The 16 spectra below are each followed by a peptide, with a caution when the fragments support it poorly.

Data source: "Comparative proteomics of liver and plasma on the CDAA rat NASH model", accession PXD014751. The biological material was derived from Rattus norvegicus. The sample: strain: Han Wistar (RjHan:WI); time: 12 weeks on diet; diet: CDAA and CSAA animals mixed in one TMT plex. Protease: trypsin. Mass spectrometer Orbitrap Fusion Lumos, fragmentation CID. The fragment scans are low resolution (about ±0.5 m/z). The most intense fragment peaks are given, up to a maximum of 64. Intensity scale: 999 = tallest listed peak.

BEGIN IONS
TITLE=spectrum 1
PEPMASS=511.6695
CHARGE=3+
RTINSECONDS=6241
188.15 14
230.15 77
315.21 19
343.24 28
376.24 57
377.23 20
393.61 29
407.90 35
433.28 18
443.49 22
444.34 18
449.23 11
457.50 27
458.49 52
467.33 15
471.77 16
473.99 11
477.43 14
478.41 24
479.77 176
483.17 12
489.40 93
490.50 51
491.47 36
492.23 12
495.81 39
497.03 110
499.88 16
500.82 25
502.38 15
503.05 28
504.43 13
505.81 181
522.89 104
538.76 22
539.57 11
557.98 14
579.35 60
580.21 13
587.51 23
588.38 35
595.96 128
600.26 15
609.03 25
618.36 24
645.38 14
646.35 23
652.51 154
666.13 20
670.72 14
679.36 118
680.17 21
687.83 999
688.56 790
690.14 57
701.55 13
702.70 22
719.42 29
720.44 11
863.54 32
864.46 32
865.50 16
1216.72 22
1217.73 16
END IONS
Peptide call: [+229.1629]-LNK[+229.1629]TELK[+229.1629] (prob. 99%)
Intensity explained: 20% | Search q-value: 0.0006 | Protein match: Protein S100-A4 (S100a4, P05942) | Location: 29-35 | Organism: Rattus norvegicus | Stretches of unproven order: none
Peak annotations: parent-H2O+++ = 505.81 | y6++ = 595.96 | b5++ = 522.89 | y2 = 489.40 | b6++ = 579.35 | y1 = 376.24 | b4++ = 458.49 | b3++ = 407.90 | y4 = 719.42 | b1 = 343.24 | y3 = 618.36 | y5++ = 538.76 | y1 M+1 = 377.23 | y4 M+1 = 720.44

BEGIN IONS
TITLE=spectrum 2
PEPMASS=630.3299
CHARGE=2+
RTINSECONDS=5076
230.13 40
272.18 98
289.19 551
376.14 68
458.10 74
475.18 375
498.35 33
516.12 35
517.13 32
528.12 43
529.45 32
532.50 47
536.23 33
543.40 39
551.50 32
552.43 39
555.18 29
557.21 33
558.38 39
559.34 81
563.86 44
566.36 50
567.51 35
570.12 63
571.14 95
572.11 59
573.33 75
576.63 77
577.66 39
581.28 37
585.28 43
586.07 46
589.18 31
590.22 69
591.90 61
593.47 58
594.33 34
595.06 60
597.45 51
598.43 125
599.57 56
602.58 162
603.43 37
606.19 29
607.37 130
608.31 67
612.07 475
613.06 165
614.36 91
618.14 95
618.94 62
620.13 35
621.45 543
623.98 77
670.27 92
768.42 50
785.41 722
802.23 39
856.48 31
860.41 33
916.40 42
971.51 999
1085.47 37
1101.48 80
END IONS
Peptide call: [+229.1629]-NNLVDADNR (prob. 99%)
Intensity explained: 54% | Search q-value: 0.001 | Stretches of unproven order: none
Peak annotations: b7 = 971.51 | b5 = 785.41 | y2 = 289.19 | parent-H2O++ = 621.45 | y4 = 475.18 | y2-NH3 = 272.18 | b3 = 571.14 | b4 = 670.27 | y5 = 590.22 | b5-NH3 = 768.42 | y8 = 916.40 | y7 = 802.23 | a3 = 543.40 | b8 = 1085.47 | b6 = 856.48

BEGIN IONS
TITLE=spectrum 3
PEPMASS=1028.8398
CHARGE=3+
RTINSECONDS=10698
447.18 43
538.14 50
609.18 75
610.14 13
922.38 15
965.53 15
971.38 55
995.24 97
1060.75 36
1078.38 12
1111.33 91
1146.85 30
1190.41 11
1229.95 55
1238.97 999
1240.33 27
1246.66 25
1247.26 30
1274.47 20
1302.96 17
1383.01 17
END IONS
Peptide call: [+42.0106]-MM[+15.9949]C[+57.0215]GAPSATMPATTETQEIADK[+229.1629]VK[+229.1629] (prob. 60%) / [+42.0106]-M[+15.9949]MC[+57.0215]GAPSATMPATTETQEIADK[+229.1629]VK[+229.1629] (prob. 30%)
The peaks do not settle the modification site.
Protein match: Cystatin-B (Cstb, P01041) | Location: 1-24 | Organism: Rattus norvegicus
Peak annotations for the first candidate: y19++ = 1238.97 | y14++ = 995.24 | y16++ = 1111.33 | b5 = 609.18 | y19-H2O++ = 1229.95 | y23+++ = 971.38 | b4 = 538.14 | y17++ = 1146.85 | b12-H2O = 1246.66 | b5 M+1 = 610.14

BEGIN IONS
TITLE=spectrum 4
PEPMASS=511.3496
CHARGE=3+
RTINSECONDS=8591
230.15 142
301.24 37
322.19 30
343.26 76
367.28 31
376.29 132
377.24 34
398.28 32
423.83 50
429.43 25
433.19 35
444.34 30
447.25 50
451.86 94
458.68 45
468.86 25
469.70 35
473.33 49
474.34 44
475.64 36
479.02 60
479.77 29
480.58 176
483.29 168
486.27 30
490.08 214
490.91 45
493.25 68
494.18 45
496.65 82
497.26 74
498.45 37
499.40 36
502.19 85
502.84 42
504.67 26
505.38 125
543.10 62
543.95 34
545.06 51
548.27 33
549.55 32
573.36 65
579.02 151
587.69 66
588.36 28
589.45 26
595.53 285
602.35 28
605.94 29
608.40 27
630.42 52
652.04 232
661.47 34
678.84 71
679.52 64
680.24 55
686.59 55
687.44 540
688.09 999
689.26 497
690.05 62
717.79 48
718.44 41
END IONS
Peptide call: [+229.1629]-TIELLK[+229.1629]K[+229.1629] (prob. 90%)
Intensity explained: 12% | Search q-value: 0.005 | Stretches of unproven order: T1-I2, L4-K6
Peak annotations: y4++ = 480.58 | b6++ = 579.02 | y1 = 376.29 | parent-H2O+++ = 505.38 | b3 = 573.36 | y1 M+1 = 377.24 | b2 = 444.34

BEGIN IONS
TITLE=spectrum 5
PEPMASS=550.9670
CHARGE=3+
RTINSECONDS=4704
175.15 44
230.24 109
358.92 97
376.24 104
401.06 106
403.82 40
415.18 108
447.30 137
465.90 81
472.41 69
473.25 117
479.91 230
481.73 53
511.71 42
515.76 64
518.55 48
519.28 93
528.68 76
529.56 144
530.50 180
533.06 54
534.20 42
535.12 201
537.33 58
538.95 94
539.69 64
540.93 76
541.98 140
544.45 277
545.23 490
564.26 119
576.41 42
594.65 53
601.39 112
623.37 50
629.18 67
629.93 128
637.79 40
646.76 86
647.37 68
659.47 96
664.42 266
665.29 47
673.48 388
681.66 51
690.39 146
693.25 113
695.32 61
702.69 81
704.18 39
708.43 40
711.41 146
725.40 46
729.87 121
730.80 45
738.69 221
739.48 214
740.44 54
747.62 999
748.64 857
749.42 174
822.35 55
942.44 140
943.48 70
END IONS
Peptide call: [+229.1629]-EK[+229.1629]IEENGSMR (prob. 99%)
Intensity explained: 32% | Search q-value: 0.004 | Stretches of unproven order: none
Peak annotations: parent-H2O+++ = 545.23 | b8++ = 673.48 | b5++ = 544.45 | b8-H2O++ = 664.42 | b4++ = 479.91 | b7++ = 629.93 | b9-H2O++ = 729.87 | y5 = 564.26 | y6 = 693.25 | b6++ = 601.39 | b3++ = 415.18 | y3-NH3 = 376.24 | b2++ = 358.92 | y9++ = 646.76 | y7 = 822.35 | y1 = 175.15

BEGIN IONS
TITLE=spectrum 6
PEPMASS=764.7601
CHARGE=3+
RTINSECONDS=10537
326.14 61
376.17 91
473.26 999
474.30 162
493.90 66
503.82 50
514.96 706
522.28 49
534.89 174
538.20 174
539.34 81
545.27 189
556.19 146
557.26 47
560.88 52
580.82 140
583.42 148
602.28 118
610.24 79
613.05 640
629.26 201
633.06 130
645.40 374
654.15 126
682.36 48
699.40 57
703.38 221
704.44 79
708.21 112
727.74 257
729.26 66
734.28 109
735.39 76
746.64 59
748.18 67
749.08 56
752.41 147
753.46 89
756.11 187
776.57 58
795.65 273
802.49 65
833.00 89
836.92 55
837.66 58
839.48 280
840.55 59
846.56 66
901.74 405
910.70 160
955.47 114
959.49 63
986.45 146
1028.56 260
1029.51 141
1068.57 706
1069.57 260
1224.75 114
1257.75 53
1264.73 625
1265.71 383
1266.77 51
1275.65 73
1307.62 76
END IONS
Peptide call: [+229.1629]-SEVPPTDIPVPEVTEPK[+229.1629] (prob. 99%)
Intensity explained: 64% | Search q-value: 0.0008 | Protein match: Glucosidase 2 subunit beta (Prkcsh, F7EM53) | Location: 281-297 | Organism: Rattus norvegicus | Stretches of unproven order: S1-V3, P4-D7, P11-E12
Peak annotations: y2 = 473.26 | y7++ = 514.96 | b8 = 1068.57 | y9++ = 613.05 | b10 = 1264.73 | b15-H2O++ = 901.74 | b10 M+1 = 1265.71 | b13++ = 795.65 | y7 = 1028.56 | b8 M+1 = 1069.57 | y4 = 703.38 | b3 = 545.27 | b8++ = 534.89 | y2 M+1 = 474.30 | b15++ = 910.70 | b9++ = 583.42 | y7 M+1 = 1029.51 | b10++ = 633.06 | y3 = 602.28 | y9 = 1224.75 | b7 = 955.47 | y1 = 376.17 | y4 M+1 = 704.44 | y5 = 802.49 | b14-H2O++ = 836.92

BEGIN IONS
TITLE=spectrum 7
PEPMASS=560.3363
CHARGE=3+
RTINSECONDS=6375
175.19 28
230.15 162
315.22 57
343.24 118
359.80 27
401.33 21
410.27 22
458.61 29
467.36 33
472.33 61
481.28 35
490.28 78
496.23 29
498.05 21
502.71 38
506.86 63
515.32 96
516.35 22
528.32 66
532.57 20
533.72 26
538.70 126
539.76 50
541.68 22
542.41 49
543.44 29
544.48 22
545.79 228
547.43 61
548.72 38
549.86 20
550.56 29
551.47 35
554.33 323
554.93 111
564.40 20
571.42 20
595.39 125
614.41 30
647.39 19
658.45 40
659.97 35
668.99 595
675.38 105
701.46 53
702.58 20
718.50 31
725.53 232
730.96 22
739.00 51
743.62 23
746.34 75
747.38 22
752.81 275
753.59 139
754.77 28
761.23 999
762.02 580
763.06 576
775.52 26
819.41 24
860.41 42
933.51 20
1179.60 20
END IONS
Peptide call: [+229.1629]-IFGQANTSVK[+229.1629]R (prob. 99%)
Intensity explained: 37% | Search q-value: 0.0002 | Protein match: Long-chain-fatty-acid--CoA ligase 1 (Acsl1, P18163) | Location: 378-388 | Organism: Rattus norvegicus | Stretches of unproven order: S8-K10
Peak annotations: y10++ = 668.99 | parent-H2O+++ = 554.33 | b10++ = 752.81 | y9++ = 595.39 | b1 = 343.24 | b4 = 675.38 | y2-NH3 = 515.32 | b2 = 490.28 | b5 = 746.34 | b3 = 547.43 | a1 = 315.22 | y4-NH3 = 701.46 | b6 = 860.41 | b4-NH3 = 658.45 | y7++ = 502.71 | b7++ = 481.28 | y6++ = 467.36 | y4 = 718.50 | y3-NH3 = 614.41 | y1 = 175.19 | y4++ = 359.80 | y5 = 819.41 | y2-NH3 M+1 = 516.35 | b5 M+1 = 747.38 | y5++ = 410.27 | y4-NH3 M+1 = 702.58 | y6 = 933.51

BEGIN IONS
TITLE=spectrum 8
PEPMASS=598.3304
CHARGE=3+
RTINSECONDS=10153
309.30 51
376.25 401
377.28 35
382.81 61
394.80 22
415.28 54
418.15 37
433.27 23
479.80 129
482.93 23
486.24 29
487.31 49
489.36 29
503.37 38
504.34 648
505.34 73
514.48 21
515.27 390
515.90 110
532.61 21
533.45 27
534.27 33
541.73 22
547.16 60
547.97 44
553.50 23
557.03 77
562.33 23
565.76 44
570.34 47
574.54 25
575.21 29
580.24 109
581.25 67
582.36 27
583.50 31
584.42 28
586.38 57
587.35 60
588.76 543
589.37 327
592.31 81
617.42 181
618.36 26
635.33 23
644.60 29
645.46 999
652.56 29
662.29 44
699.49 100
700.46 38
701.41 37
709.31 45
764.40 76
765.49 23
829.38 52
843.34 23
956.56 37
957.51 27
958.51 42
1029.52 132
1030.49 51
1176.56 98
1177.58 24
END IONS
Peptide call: [+229.1629]-DGQEGIEAFIQK[+229.1629] (prob. 99%)
Intensity explained: 69% | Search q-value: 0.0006 | Stretches of unproven order: D1-I6
Peak annotations: b10++ = 645.46 | y2 = 504.34 | b9++ = 588.76 | y1 = 376.25 | b8++ = 515.27 | y3 = 617.42 | b8 = 1029.52 | b7++ = 479.80 | b9-H2O++ or b9-NH3++ = 580.24 | b9 = 1176.56 | parent-H2O+++ = 592.31 | y4 = 764.40 | y2 M+1 = 505.34 | b6++ = 415.28 | b6 = 829.38 | b8 M+1 = 1030.49 | y2-NH3 = 487.31 | b11++ = 709.31 | b7 = 958.51 | y1 M+1 = 377.28 | y3 M+1 = 618.36 | b9 M+1 = 1177.58 | y4 M+1 = 765.49 | y6++ = 482.93

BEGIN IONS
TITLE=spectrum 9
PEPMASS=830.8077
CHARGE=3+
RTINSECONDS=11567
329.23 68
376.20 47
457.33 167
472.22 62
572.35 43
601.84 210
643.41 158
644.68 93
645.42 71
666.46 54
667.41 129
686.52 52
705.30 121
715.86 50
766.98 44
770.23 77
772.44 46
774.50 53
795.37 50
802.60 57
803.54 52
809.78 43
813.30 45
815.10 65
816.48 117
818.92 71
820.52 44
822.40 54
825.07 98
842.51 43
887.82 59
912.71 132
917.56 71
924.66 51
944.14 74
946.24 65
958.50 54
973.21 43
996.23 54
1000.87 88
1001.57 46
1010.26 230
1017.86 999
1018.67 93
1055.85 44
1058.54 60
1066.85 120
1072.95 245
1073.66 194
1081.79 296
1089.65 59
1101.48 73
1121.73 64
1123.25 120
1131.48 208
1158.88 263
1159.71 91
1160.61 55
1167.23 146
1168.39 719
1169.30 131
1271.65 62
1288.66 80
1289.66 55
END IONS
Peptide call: [+229.1629]-VQPIYGGTNEIMK[+229.1629]ELIAR (prob. 99%)
Intensity explained: 45% | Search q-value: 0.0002 | Protein match: Long-chain specific acyl-CoA dehydrogenase, mitochondrial (Acadl, P15650) | Location: 407-424 | Organism: Rattus norvegicus | Stretches of unproven order: P3-I4, Y5-N9, K13-E14
Peak annotations: y16++ = 1017.86 | y17++ = 1081.79 | b17++ = 1158.88 | b14++ = 1010.26 | y8++ = 601.84 | b2 = 457.33 | y14++ = 912.71 | b4 = 667.41 | b16++ = 1123.25 | b15++ = 1066.85 | parent-H2O+++ = 825.07 | b10++ = 644.68 | b10 = 1288.66 | b1 = 329.23 | y4 = 472.22 | y7 = 1089.65 | b10 M+1 = 1289.66 | y9++ = 666.46 | y6 = 958.50 | b12++ = 766.98

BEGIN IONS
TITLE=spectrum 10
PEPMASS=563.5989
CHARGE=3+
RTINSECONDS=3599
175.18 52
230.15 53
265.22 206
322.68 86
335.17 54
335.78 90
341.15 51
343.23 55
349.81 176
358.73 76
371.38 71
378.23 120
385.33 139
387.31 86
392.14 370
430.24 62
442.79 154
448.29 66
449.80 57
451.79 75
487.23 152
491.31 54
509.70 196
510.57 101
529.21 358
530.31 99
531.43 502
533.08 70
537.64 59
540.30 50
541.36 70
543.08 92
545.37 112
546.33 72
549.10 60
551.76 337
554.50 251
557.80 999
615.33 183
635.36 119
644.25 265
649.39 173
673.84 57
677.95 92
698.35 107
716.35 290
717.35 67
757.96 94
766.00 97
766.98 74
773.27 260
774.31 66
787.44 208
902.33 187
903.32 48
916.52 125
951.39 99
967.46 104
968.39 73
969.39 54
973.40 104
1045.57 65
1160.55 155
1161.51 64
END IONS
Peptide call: [+229.1629]-LSQGTAEEDHGC[+57.0215]R (prob. 99%)
Intensity explained: 64% | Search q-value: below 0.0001 | Protein match: C-type mannose receptor 2 (Mrc2, Q4TU93) | Location: 509-521 | Organism: Rattus norvegicus | Stretches of unproven order: Q3-G4
Peak annotations: parent-H2O+++ = 557.80 | y3 = 392.14 | y4 = 529.21 | b5 = 716.35 | y5 = 644.25 | y6 = 773.27 | b6 = 787.44 | y4++ = 265.22 | y7 = 902.33 | b4 = 615.33 | b10++ = 649.39 | b9 = 1160.55 | y7-H2O++ = 442.79 | y8++ = 487.23 | b6-H2O++ = 385.33 | b7 = 916.52 | y6-H2O++ or y10+++ = 378.23 | b5-H2O = 698.35 | y8 = 973.40 | b12++ = 757.96 | b11++ = 677.95 | y5++ = 322.68 | y6++ = 387.31 | y7++ = 451.79 | b3-NH3 = 541.36 | b5 M+1 = 717.35 | y6 M+1 = 774.31 | b8 = 1045.57 | b9 M+1 = 1161.51 | b2 = 430.24 | y9++ = 537.64 | y12++ = 673.84 | b1 = 343.23 | y2 = 335.17 | y1 = 175.18 | b3-H2O = 540.30 | y7 M+1 = 903.32

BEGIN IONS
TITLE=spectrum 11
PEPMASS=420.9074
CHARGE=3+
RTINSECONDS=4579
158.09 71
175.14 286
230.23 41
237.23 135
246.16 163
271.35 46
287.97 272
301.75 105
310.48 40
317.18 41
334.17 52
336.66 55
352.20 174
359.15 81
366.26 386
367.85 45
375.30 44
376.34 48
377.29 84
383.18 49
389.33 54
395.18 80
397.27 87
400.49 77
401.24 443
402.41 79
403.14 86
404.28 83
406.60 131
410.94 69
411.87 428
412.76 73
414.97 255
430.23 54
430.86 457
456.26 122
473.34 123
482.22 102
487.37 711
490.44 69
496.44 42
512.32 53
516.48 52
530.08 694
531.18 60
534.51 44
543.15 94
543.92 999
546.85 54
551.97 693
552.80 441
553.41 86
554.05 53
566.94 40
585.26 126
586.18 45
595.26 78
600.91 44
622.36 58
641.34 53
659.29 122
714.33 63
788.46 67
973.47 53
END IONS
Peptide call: [+229.1629]-SREEELLR (prob. 99%)
Intensity explained: 58% | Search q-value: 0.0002 | Stretches of unproven order: none
Peak annotations: b7++ = 543.92 | b6++ = 487.37 | y4 = 530.08 | b5++ = 430.86 | y3 = 401.24 | b4++ = 366.26 | y1 = 175.14 | y2 = 287.97 | parent-H2O+++ = 414.97 | b2++ = 237.23 | b3-NH3 = 585.26 | b2 = 473.34 | b2-NH3 = 456.26 | y5 = 659.29 | b3++ = 301.75 | y6++ = 395.18 | y3 M+1 = 402.41 | y1-NH3 = 158.09 | y6 = 788.46 | y4 M+1 = 531.18 | b6 = 973.47 | y3-H2O = 383.18 | b3-NH3 M+1 = 586.18 | b1 = 317.18

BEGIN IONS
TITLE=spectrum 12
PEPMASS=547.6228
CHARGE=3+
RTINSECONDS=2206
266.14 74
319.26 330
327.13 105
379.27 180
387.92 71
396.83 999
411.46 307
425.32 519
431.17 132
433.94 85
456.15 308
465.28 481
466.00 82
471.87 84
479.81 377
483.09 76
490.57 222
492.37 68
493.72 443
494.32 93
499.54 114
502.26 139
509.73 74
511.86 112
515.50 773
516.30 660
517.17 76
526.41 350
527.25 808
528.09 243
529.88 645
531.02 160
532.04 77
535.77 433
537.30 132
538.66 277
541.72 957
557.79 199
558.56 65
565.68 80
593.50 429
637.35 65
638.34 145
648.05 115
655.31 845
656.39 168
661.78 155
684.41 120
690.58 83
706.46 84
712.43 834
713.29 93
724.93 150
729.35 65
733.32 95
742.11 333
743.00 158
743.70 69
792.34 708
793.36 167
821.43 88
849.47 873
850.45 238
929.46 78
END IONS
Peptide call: [+229.1629]-GGSLPAHHQAHGSR (prob. 99%)
Intensity explained: 60% | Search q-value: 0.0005 | Protein match: Heparan sulfate proteoglycan 2 (Hspg2, F1LTJ5) | Location: 2780-2793 | Organism: Rattus norvegicus | Stretches of unproven order: G1-S3, L4-A6, S13-R14
Peak annotations: y7++ = 396.83 | parent-H2O+++ = 541.72 | b7 = 849.47 | y6 = 655.31 | b6 = 712.43 | y5 = 527.25 | y7 = 792.34 | b7++ = 425.32 | y8++ = 465.28 | b8++ = 493.72 | b10++ = 593.50 | y3 = 319.26 | y4 = 456.15 | y5 M+1 = 528.09 | b7 M+1 = 850.45 | b9++ = 557.79 | y6 M+1 = 656.39 | y7 M+1 = 793.36 | b11++ = 661.78 | b13-H2O++ = 724.93 | b3 = 431.17 | a6 = 684.41 | b6 M+1 = 713.29 | b12++ = 690.58 | y8 = 929.46 | y7-H2O++ = 387.92 | y6-H2O = 637.35

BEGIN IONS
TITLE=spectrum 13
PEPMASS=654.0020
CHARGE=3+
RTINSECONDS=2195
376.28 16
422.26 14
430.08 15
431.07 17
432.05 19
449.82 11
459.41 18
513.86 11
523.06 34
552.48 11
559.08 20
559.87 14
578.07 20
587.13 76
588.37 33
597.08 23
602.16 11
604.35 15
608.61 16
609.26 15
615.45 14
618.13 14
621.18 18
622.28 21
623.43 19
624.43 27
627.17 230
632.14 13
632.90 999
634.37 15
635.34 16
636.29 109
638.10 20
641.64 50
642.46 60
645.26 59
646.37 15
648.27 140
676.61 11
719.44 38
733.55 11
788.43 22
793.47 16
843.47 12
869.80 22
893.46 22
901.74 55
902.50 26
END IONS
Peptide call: [+229.1629]-GHAGGPHSNQHQM[+15.9949]K[+229.1629] (prob. 90%)
Intensity explained: 11% | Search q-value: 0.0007 | Stretches of unproven order: G1-Q10, H11-Q12, M13-K14
Peak annotations: parent-H2O+++ = 648.27 | b10++ = 587.13 | b12++ = 719.44 | y4 = 788.43

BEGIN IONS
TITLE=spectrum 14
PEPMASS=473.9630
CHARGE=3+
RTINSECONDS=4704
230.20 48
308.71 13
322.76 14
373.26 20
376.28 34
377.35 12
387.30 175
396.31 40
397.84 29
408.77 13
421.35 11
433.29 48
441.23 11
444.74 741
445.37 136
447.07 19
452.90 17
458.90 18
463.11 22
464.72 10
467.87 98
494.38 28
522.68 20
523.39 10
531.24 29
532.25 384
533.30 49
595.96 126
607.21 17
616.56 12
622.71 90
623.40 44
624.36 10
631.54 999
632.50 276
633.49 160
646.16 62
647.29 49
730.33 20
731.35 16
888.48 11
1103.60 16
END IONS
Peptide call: [+229.1629]-GK[+229.1629]EDVGK[+229.1629] (prob. 95%)
Intensity explained: 40% | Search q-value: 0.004 | Protein match: Protein RER1 (Rer1, Q498C8) | Location: 186-192 | Organism: Rattus norvegicus | Stretches of unproven order: G1-E3
Peak annotations: b4++ = 444.74 | y3 = 532.25 | b3++ = 387.30 | parent-H2O+++ = 467.87 | y3 M+1 = 533.30 | y2 = 433.29 | y1 = 376.28 | b5++ = 494.38 | b6++ = 522.68 | y1 M+1 = 377.35 | b4 = 888.48

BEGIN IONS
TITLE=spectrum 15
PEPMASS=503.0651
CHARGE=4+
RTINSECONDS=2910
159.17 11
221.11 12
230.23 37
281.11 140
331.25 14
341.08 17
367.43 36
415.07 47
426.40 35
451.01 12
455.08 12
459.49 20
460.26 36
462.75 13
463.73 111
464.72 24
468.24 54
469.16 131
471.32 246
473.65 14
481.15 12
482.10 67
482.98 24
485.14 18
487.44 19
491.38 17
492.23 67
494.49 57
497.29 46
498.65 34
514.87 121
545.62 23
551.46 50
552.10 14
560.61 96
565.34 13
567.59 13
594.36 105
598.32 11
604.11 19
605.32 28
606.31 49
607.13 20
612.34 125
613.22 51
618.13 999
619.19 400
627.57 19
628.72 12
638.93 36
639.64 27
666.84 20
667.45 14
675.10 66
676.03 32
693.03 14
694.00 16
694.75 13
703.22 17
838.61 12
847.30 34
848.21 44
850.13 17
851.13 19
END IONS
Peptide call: [+229.1629]-THHQK[+229.1629]GEK[+229.1629]K[+229.1629] (prob. 90%)
Intensity explained: 12% | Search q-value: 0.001 | Stretches of unproven order: Q4-K5, G6-K9
Peak annotations: y6+++ = 469.16 | y7+++ = 514.87 | y8+++ = 560.61 | b2 = 468.24 | y4++ = 460.26 | b3 = 605.32

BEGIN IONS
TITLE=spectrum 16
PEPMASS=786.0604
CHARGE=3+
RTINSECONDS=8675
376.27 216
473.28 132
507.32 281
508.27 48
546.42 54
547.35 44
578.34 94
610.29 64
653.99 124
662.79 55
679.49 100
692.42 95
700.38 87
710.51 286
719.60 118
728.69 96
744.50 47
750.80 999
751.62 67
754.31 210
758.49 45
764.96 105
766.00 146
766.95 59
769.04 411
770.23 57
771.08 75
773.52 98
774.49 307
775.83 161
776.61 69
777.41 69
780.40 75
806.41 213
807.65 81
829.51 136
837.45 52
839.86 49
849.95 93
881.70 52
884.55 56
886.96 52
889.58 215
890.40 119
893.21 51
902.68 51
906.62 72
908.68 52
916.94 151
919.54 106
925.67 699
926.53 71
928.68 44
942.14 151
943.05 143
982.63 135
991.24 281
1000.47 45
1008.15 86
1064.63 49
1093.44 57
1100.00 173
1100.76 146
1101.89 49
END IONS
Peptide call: [+229.1629]-ENGC[+57.0215]FQQSGSLLNNAMK[+229.1629] (prob. 99%)
Intensity explained: 32% | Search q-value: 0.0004 | Stretches of unproven order: E1-N2, G3-F5, S8-S10
Peak annotations: b15++ = 925.67 | b11-H2O++ = 710.51 | y2 = 507.32 | y1 = 376.27 | y5 = 806.41 | b12++ = 775.83 | b2 = 473.28 | b10-H2O++ = 653.99 | b11++ = 719.60 | y6 = 919.54 | y4 = 692.42 | y3 = 578.34 | b9-H2O++ = 610.29 | b7 = 1093.44 | b10++ = 662.79 | b5 = 837.45 | y2 M+1 = 508.27